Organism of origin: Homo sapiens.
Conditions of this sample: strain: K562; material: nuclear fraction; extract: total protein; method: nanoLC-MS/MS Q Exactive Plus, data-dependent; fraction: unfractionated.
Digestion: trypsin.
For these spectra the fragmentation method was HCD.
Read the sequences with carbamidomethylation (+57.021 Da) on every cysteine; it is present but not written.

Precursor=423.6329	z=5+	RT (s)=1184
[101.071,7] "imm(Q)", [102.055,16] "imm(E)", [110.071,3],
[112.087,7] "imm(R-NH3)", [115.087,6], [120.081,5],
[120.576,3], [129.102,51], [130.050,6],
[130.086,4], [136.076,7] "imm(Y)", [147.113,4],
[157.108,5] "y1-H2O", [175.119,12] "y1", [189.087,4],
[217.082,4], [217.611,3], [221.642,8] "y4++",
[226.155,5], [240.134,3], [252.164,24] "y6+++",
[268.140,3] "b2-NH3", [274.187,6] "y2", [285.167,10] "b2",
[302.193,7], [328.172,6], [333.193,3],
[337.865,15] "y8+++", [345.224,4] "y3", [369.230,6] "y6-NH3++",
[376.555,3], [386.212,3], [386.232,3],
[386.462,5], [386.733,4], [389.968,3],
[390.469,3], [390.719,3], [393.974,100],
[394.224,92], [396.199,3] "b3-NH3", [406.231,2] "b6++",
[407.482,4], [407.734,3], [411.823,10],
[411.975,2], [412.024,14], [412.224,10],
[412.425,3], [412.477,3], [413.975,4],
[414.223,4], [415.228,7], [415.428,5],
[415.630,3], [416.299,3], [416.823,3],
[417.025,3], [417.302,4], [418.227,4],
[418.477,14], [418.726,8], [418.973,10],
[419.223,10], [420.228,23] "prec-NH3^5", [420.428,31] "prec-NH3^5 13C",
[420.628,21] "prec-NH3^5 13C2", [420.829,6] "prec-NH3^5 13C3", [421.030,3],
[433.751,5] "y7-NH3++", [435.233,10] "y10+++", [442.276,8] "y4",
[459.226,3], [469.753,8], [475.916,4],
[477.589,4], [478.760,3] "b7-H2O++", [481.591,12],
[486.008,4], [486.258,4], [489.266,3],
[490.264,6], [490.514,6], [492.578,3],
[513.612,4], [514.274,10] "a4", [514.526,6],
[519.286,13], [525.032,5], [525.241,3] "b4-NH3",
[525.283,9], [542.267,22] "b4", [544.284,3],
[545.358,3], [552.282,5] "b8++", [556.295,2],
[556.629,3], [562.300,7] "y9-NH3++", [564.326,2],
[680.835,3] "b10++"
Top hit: RQQELRYEQERRPAVR
Estimated confidence: 0.99
Modified residues: none | Chemical formula: C88H148N34O27 | Calculated monoisotopic mass: 2113.1253 Da | Error: +1.3 ppm | Cleavages seen: 9 of 15 | Source protein: Scaffold attachment factor B1 (SAFB, Q15424) | Measured neutral mass: 2113.128 Da